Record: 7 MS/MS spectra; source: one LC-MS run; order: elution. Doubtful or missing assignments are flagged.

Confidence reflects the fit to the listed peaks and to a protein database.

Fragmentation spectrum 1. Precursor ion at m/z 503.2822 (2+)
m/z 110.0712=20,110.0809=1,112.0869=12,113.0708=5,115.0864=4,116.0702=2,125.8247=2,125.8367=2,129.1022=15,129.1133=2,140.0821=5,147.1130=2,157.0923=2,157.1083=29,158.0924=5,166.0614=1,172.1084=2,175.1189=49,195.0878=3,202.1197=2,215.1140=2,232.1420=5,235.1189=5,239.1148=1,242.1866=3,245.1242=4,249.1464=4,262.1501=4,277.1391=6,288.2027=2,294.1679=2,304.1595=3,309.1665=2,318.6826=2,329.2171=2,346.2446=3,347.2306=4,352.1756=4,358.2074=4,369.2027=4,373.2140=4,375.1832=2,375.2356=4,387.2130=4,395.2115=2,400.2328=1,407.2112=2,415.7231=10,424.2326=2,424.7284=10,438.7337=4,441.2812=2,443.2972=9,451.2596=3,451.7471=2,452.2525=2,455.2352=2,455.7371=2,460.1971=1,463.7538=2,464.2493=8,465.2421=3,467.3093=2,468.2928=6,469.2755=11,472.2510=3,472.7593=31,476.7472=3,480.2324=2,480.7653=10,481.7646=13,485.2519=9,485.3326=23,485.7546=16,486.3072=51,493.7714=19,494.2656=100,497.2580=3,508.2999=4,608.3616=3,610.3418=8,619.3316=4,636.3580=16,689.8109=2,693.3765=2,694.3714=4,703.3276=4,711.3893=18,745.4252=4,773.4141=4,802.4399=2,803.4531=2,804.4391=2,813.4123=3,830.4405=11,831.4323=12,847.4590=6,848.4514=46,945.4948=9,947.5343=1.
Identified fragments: 494.2656 = parent-NH3++, 175.1189 = y(1), 848.4514 = y(7), 157.1083 = y(1)-H2O, 110.0712 = imm H, 493.7714 = parent-H2O++, 711.3893 = y(6), 636.3580 = b(5), 112.0869 = imm R-NH3, 830.4405 = b(7), 424.7284 = y(7)++, 415.7231 = b(7)++, 610.3418 = y(5), 277.1391 = b(2)-NH3, 158.0924 = y(1)-NH3, 232.1420 = y(2), 619.3316 = b(5)-NH3, 369.2027 = y(3), 352.1756 = y(3)-NH3, 773.4141 = b(6), 387.2130 = b(6)++, 508.2999 = b(4), 745.4252 = a(6), 497.2580 = y(4), 195.0878 = int HG, 608.3616 = a(5), 813.4123 = b(7)-NH3, 802.4399 = a(7), 318.6826 = b(5)++, 294.1679 = b(2), 693.3765 = y(6)-H2O, 129.1133 = a(1), 480.2324 = y(4)-NH3, 215.1140 = y(2)-NH3, 395.2115 = b(3), 407.2112 = b(7)-NH3++, 239.1148 = int HT
Candidate: RHTIQHGR isolated at M+1 - almost certain, 99%
Modifications: none | Formula: C41H69N19O11 | Intensity explained: 54% | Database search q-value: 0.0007 | Observed mass: 1004.550 Da (M+1 peak)

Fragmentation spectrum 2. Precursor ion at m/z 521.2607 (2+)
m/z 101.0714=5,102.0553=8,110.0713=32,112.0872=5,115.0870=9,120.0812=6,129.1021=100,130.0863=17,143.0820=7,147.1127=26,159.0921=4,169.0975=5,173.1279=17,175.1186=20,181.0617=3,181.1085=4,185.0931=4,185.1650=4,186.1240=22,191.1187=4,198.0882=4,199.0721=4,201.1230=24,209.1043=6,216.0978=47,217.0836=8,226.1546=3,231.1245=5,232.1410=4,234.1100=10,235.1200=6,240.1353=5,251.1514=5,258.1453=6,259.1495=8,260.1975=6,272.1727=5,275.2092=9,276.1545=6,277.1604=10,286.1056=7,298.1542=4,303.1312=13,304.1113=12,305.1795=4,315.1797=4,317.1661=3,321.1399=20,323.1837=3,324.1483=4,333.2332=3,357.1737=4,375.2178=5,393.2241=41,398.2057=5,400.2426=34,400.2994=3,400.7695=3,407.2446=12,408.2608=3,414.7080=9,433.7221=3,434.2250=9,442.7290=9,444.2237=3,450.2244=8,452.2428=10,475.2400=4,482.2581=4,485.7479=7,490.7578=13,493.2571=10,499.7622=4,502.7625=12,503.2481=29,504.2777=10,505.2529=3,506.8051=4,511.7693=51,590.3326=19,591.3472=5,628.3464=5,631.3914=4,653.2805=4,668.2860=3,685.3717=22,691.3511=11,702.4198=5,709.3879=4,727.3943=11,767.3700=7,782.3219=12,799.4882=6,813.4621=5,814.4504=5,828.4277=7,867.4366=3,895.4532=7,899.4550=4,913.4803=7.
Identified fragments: 129.1021 = y(1)-H2O, 110.0713 = imm H, 147.1127 = y(1), 186.1240 = a(3), 130.0863 = y(1)-NH3, 782.3219 = b(7), 691.3511 = y(5), 414.7080 = y(6)++, 115.0870 = a(2), 102.0553 = imm E, 450.2244 = y(7)++, 259.1495 = y(4)++, 485.7479 = y(8)++, 143.0820 = b(2), 260.1975 = y(2), 101.0714 = imm Q, 899.4550 = y(7), 653.2805 = b(6)
Candidate: AAAHC[+71.0371]QELK - more likely than not, 75%; anything else - less likely, 25%
Observed mass: 1040.507 Da

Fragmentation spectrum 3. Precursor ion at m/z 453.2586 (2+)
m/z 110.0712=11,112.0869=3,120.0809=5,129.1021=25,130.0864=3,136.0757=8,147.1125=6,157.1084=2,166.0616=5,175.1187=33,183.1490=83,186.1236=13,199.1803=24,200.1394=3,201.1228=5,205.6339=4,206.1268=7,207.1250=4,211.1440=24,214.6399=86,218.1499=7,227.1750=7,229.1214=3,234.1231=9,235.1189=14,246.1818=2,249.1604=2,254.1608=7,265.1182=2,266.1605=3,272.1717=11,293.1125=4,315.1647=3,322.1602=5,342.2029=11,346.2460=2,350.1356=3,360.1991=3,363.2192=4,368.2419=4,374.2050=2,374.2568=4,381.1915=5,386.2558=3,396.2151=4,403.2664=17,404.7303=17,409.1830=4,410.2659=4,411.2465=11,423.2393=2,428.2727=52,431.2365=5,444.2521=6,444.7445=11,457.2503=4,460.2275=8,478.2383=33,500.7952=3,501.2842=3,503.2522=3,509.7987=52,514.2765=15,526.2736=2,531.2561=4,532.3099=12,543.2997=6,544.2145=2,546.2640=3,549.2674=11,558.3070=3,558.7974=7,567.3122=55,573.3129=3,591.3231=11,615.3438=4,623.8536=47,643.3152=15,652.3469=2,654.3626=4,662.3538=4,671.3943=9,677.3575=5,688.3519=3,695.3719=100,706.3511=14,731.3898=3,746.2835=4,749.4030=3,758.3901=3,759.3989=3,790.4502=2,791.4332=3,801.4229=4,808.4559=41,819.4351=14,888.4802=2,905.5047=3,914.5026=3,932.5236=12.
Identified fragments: 695.3719 = y(6), 183.1490 = a(2), 808.4559 = y(7), 129.1021 = y(1)-H2O, 211.1440 = b(2), 404.7303 = y(7)++, 403.2664 = y(4), 532.3099 = y(5), 444.7445 = parent-NH3++, 136.0757 = imm Y, 218.1499 = y(2), 147.1125 = y(1), 444.2521 = parent-H2O++, 677.3575 = y(6)-H2O, 201.1228 = y(2)-NH3, 396.2151 = y(7)-NH3++, 130.0864 = y(1)-NH3, 905.5047 = parent, 350.1356 = int YEG, 315.1647 = int EGK, 759.3989 = b(7), 791.4332 = y(7)-NH3, 200.1394 = y(2)-H2O, 503.2522 = b(4), 790.4502 = y(7)-H2O, 346.2460 = y(3), 374.2050 = b(3)
Candidate: PIYEGKAK - almost certain, 99%
Modifications: none | Formula: C42H68N10O12 | Intensity explained: 35% | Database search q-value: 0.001 | Observed mass: 904.503 Da

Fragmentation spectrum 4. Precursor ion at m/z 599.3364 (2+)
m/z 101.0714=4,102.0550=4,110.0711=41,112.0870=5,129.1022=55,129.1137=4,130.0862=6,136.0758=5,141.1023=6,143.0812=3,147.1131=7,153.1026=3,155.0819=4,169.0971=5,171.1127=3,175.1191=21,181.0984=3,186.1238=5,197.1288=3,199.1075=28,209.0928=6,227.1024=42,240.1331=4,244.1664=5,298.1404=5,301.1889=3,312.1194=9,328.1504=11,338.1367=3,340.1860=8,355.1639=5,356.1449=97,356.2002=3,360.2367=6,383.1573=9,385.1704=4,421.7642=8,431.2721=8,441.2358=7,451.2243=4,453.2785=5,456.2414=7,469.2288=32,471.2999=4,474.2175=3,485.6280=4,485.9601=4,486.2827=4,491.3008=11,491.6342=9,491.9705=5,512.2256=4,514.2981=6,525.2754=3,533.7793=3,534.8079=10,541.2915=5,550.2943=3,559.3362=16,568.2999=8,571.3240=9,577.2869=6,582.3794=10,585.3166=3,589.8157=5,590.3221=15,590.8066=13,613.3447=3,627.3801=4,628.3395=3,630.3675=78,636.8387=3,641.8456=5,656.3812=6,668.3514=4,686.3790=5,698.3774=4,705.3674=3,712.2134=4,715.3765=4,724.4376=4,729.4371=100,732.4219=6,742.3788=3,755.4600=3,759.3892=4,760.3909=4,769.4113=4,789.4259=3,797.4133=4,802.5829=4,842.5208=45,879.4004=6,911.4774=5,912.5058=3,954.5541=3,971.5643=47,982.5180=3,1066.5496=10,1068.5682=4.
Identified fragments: 729.4371 = y(7), 356.1449 = b(3), 630.3675 = y(6), 971.5643 = y(9), 842.5208 = y(8), 227.1024 = b(2), 469.2288 = b(4), 199.1075 = a(2), 175.1191 = y(1), 559.3362 = y(5), 590.3221 = parent-H2O++, 328.1504 = a(3), 431.2721 = y(4), 421.7642 = y(8)++, 568.2999 = b(5), 441.2358 = a(4), 360.2367 = y(3), 209.0928 = b(2)-H2O, 186.1238 = int GK, 112.0870 = imm R-NH3, 486.2827 = y(9)++, 102.0550 = imm E, 129.1137 = imm R, 101.0714 = imm Q, 613.3447 = y(6)-NH3, 338.1367 = b(3)-H2O, 171.1127 = int VA
Candidate: [+26.0157]-EAEIVAQAGKR - less likely, 35%; anything else - more likely than not, 65%
Observed mass: 1196.658 Da

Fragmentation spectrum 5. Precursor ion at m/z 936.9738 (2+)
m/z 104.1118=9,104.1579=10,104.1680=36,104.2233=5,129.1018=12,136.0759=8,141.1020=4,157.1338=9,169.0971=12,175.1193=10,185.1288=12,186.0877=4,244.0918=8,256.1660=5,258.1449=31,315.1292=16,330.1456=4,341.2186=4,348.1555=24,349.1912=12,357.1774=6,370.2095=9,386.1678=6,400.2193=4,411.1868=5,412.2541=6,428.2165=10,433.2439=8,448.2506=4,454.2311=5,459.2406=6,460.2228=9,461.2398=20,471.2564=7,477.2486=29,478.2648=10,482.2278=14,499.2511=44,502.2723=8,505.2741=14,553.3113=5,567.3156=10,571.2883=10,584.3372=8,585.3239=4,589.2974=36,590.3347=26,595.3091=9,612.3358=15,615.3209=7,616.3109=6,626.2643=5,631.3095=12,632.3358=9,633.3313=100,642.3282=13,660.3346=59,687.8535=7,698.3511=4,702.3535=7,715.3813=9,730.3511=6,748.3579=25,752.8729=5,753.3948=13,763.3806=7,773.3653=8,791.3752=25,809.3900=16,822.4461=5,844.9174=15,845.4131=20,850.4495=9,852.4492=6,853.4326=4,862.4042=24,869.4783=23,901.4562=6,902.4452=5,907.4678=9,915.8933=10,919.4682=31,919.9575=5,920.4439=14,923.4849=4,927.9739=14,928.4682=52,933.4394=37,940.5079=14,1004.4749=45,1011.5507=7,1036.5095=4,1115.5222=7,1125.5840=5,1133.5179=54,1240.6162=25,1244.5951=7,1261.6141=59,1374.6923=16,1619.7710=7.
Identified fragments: 633.3313 = y(6), 1261.6141 = y(12), 1133.5179 = y(11), 928.4682 = parent-NH3++, 1004.4749 = y(10), 499.2511 = b(5), 933.4394 = y(9), 258.1449 = int KE, 748.3579 = y(7), 1240.6162 = b(12), 791.3752 = b(16)-H2O++, 862.4042 = y(8), 869.4783 = b(8), 845.4131 = y(16)++ 13C, 809.3900 = y(15)++, 1374.6923 = y(13), 315.1292 = int ANE, 844.9174 = y(16)++, 612.3358 = b(6), 505.2741 = y(5), 927.9739 = parent-H2O++, 482.2278 = b(5)-NH3, 940.5079 = b(9), 631.3095 = y(12)++, 185.1288 = b(2), 428.2165 = int LANE, 175.1193 = y(1), 157.1338 = a(2), 370.2095 = b(4), 595.3091 = b(6)-NH3, 244.0918 = int NE, 584.3372 = a(6), 687.8535 = y(13)++, 471.2564 = a(5), 1244.5951 = y(12)-NH3, 1011.5507 = b(10), 615.3209 = y(6)-H2O, 852.4492 = b(8)-NH3, 616.3109 = y(6)-NH3, 730.3511 = y(7)-H2O, 901.4562 = y(17)++, 386.1678 = int EAAN, 357.1774 = int NEI, 256.1660 = b(3), 1125.5840 = b(11), 400.2193 = int KEAA, 923.4849 = b(9)-NH3, 186.0877 = int AN, 448.2506 = y(4)
Candidate: ALANEIKEAANN[+0.9840]QGSSVR - almost certain, 99%
Modifications: deamidation on N12 | Formula: C76H129N25O30 | Intensity explained: 60% | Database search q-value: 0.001 | Observed mass: 1871.933 Da

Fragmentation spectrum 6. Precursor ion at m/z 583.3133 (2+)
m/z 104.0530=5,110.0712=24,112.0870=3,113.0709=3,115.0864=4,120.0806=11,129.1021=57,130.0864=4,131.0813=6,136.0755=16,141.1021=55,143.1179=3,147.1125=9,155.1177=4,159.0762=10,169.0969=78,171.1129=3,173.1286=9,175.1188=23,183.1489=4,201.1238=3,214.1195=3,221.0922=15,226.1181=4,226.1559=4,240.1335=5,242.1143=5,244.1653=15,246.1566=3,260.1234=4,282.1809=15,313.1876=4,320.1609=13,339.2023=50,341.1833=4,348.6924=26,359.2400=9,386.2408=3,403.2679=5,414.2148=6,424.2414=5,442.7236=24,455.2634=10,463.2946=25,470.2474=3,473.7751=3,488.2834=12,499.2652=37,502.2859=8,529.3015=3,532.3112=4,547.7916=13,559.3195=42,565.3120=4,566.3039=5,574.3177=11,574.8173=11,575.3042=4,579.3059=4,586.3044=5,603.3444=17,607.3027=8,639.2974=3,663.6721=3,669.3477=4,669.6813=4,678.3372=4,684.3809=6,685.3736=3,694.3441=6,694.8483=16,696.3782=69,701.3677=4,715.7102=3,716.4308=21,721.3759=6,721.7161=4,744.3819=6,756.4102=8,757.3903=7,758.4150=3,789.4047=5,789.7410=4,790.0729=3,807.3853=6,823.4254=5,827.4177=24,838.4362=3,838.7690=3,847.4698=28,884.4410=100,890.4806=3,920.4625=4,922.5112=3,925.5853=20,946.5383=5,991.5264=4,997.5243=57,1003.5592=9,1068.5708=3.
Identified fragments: 884.4410 = y(8), 169.0969 = b(2), 696.3782 = y(6), 997.5243 = y(9), 141.1021 = a(2), 339.2023 = b(4), 559.3195 = y(5), 499.2652 = y(9)++, 348.6924 = y(6)++, 110.0712 = imm H, 442.7236 = y(8)++, 827.4177 = y(7), 175.1188 = y(1), 282.1809 = b(3), 488.2834 = y(4), 359.2400 = y(3), 607.3027 = b(6), 414.2148 = y(7)++, 807.3853 = b(8), 104.0530 = imm M, 579.3059 = a(6), 678.3372 = b(7), 920.4625 = b(9), 470.2474 = b(5), 246.1566 = y(2), 171.1129 = int LG, 112.0870 = imm R-NH3, 143.1179 = int LG-CO, 1068.5708 = y(10)
Candidate: [+26.0157]-AALGMHAELAR - more likely than not, 70%; anything else - less likely, 30%
Observed mass: 1164.612 Da

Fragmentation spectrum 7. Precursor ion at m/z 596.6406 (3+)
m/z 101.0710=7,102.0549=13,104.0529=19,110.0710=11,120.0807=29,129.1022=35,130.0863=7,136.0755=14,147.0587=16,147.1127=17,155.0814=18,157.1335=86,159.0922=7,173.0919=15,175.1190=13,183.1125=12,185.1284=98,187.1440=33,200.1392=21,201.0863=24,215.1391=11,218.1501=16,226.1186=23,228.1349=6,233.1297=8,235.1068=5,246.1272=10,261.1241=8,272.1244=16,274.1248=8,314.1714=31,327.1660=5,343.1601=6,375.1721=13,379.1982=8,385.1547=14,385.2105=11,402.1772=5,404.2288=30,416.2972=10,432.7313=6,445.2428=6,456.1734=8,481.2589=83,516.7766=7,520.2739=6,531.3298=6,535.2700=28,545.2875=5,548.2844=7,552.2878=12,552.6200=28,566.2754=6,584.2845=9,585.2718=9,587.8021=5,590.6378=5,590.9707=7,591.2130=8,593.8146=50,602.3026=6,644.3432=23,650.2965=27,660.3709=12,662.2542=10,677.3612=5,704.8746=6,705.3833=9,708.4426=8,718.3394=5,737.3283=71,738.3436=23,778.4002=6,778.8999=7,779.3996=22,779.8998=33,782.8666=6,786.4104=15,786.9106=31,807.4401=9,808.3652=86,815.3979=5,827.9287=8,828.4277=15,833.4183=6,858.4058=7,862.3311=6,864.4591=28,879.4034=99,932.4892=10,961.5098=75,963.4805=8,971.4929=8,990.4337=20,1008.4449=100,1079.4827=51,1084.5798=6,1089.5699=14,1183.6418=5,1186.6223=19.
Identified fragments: 481.2589 = y(8)++, 961.5098 = y(8), 593.8146 = y(11)++, 120.0807 = imm F, 864.4591 = y(7), 226.1186 = int PGA, 644.3432 = y(12)++, 200.1392 = a(2), 1186.6223 = y(11), 1089.5699 = y(10), 385.1547 = b(3)-NH3, 102.0549 = imm E, 175.1190 = y(1), 375.1721 = int C[+71.0371]VT, 660.3709 = y(5), 416.2972 = y(3), 584.2845 = b(5)-H2O, 807.4401 = y(6), 585.2718 = b(5)-NH3, 963.4805 = b(10)-H2O, 516.7766 = y(9)++, 101.0710 = a(1), 590.9707 = parent-NH3+++, 228.1349 = b(2), 602.3026 = b(5), 432.7313 = y(7)++, 531.3298 = y(4), 590.6378 = parent-H2O+++, 327.1660 = int TPGA, 545.2875 = y(10)++, 402.1772 = b(3)
Candidate: QVC[+71.0371]VTPGAPGFEDKIR - highly likely, 90%
Modifications: propionamide on C3 | Formula: C78H126N22O24S | Intensity explained: 28% | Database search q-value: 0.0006 | Observed mass: 1786.900 Da

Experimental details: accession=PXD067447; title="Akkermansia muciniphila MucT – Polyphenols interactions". The sample analysed here came from Akkermansia muciniphila ATCC BAA-835. Sample details: strain: MucT (ATCC BAA-835); material: cells; medium: basal medium; treatment: vehicle control; time: 21 h. The digest was prepared with trypsin. Spectra from Orbitrap Exploris 480, fragmentation method HCD.